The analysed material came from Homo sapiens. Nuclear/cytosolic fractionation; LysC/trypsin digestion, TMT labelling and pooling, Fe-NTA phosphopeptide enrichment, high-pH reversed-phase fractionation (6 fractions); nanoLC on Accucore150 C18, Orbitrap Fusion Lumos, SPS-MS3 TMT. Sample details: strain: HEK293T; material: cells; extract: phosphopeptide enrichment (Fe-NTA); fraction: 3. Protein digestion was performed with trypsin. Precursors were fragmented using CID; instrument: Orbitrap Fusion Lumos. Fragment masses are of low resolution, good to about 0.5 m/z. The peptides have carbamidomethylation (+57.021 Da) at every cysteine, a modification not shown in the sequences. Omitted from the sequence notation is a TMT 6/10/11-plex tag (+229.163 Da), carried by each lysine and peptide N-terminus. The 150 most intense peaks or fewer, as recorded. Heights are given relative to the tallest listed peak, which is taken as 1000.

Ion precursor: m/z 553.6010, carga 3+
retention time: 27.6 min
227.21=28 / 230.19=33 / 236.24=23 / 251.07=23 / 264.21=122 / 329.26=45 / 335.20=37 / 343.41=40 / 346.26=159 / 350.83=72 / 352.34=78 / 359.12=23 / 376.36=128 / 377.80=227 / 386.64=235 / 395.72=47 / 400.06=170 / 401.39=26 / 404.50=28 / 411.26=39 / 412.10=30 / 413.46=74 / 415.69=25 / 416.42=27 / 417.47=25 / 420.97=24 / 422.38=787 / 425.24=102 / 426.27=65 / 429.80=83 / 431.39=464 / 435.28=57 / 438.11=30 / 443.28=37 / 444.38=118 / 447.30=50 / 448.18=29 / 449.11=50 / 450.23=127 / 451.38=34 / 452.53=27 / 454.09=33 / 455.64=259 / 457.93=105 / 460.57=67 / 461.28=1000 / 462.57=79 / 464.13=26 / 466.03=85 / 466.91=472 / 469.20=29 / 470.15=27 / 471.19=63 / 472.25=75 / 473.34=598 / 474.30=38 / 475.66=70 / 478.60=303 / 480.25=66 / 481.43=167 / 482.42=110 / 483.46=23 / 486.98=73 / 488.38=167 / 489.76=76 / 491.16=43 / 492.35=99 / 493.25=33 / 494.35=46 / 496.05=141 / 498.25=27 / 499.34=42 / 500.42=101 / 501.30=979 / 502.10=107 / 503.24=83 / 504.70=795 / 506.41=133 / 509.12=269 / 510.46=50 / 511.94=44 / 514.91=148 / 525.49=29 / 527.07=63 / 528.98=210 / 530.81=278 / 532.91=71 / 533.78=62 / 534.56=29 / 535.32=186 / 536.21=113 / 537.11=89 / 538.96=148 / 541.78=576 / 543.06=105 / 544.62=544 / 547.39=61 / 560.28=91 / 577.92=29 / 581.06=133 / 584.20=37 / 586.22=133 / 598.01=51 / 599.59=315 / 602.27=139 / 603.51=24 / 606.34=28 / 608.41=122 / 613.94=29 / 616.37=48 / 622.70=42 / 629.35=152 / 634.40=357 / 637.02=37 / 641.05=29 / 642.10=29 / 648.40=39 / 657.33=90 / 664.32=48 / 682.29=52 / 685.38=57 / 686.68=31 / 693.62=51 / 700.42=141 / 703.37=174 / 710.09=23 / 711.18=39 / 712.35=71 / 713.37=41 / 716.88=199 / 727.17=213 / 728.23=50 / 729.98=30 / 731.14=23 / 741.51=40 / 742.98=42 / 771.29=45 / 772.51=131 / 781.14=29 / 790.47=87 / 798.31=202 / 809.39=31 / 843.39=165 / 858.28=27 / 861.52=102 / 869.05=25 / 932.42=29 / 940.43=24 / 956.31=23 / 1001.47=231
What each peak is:
  346.26 y(3)
  560.28 y(5)
  727.17 y(6)
  798.31 y(7)
  956.31 y(9)
  478.60 y(9)++
  586.22 y(11)++
  602.27 b(4)
  703.37 b(5)
  790.47 b(6)
  861.52 b(7)
  431.39 b(7)++
  932.42 b(8)
  466.91 b(8)++
  599.59 b(10)++
  657.33 b(11)++
  429.80 y(9)-H3PO4++
  772.51 b(6)-H2O
  422.38 b(7)-H2O++
  501.30 b(9)-H3PO4++
  608.41 b(11)-H3PO4++
  461.28 y(4) or a(3)
  629.35 y(12)++ or y(6)-H3PO4
  728.23 y(6) M+1
Rank 1: TASLTSAAS[+79.9663]VDGNR 0.99
Elemental formula: C61[13C]4H113N19[15N]O28P
Monoisotopic mass: 1657.7875 Da
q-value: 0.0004
Source protein: Protein NDRG2 (NDRG2, Q9UN36)
Protein positions: 330-343